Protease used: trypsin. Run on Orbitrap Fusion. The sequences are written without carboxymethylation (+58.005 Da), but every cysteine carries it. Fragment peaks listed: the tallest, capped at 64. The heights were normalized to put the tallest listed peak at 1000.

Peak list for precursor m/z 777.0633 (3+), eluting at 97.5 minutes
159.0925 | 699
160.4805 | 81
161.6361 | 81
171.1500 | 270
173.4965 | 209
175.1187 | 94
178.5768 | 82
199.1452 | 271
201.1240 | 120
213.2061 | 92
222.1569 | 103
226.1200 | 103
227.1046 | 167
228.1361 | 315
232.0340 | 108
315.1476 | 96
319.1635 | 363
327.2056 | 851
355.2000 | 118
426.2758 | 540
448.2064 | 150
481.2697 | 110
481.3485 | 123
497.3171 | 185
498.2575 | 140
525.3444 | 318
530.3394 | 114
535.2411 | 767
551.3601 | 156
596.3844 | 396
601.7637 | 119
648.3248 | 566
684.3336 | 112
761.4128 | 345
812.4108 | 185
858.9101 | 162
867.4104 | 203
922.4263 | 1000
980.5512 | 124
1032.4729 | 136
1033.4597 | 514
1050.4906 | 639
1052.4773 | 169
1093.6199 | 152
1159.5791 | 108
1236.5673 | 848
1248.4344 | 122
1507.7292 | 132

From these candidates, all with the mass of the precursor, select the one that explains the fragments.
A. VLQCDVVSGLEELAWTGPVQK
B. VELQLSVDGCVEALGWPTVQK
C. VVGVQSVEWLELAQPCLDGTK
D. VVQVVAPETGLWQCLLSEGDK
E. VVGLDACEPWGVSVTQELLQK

Candidate D. b and y ion matches: 0 for A, 0 for B, 1 for C, 17 for D and 1 for E.

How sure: 0.99
Explained peaks: 159.0925 = Imm-W, 171.1500 = a2, 199.1452 = b2, 201.1240 = int LS, 227.1046 = int PE, 228.1361 = int VQ, 315.1476 = int WQ, 319.1635 = y3, 327.2056 = b3, 426.2758 = b4, 448.2064 = y4, 498.2575 = int PETGL, 525.3444 = b5, 535.2411 = y5, 596.3844 = b6, 648.3248 = y6, 761.4128 = y7, 858.9101 = y15-NH3^2, 867.4104 = y15^2, 922.4263 = y8, 980.5512 = b10, 1032.4729 = y9-H2O, 1033.4597 = y9-NH3, 1050.4906 = y9, 1093.6199 = b11, 1236.5673 = y10, 1507.7292 = y13